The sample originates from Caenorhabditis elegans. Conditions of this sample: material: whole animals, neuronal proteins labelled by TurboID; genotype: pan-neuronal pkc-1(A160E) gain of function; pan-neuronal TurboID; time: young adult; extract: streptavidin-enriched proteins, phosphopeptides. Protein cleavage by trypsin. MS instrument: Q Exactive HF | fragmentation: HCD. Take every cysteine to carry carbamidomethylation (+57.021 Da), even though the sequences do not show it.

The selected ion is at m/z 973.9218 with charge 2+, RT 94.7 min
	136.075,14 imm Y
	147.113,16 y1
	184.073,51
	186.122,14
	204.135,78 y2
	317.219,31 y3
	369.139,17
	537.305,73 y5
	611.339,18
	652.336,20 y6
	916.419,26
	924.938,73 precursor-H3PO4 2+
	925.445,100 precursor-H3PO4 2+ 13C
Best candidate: KFS[Phospho]IQYGSGSCN[Deamidated]GYLGK
Confidence in the match: moderate, 70%
Not ruled out: nothing close
Neutral mass: 1945.829 Da